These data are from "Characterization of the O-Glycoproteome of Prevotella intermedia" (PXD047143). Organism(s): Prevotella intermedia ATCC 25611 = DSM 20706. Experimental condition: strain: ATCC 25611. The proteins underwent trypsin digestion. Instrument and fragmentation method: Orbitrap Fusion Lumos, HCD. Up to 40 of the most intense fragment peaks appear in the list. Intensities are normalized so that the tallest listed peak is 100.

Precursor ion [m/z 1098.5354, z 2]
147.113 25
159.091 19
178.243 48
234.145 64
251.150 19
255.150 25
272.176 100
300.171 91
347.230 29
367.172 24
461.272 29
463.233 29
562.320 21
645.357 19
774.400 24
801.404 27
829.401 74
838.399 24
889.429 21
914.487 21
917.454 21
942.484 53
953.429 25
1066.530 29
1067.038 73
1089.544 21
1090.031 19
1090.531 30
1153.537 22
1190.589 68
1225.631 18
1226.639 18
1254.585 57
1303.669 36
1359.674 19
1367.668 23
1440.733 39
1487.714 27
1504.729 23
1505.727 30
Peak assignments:
147.113  y1 +K
234.145  y2 +S
347.230  y3 +L
461.272  y4 +N
562.320  y5 +T
838.399  y7 +EM(+15.99)
953.429  y8 +D
1153.537  y10 +SI
1254.585  y11 +T
1367.668  y12 +I
1504.729  y13 +H
300.171  b2 +WL
463.233  b3 +Y
829.401  b6 +TQH
942.484  b7 +I
1487.714  b12
645.357  y6-CH4SO
774.400  y7-CH4SO
889.429  y8-CH4SO
1089.544  y10-CH4SO
1190.589  y11-CH4SO
1303.669  y12-CH4SO
1440.733  y13-CH4SO
1225.631  b10-H2O
272.176  a2
801.404  a6
914.487  a7
1066.530  precursor-CH4SO^2
1090.031  precursor-NH3^2
251.150  int. HI
367.172  int. TQH
159.091  W immonium
1067.038  precursor-CH4SO^2 13C
1090.531  precursor-NH3^2 13C
1226.639  b10-H2O 13C
1505.727  y13 13C
Assignment: WLYTQHITSIDEM(+15.99)TNLSK
Est. probability: 99%
Modifications: oxidation on M13 | Bond coverage: 14 of 17 | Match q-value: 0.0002 | Protein: Probable dual-specificity RNA methyltransferase RlmN (rlmN, A0A2G8I5A5) | Protein positions: 36-53 | Protein's organism: Prevotella intermedia | Observed mass: 2195.056 Da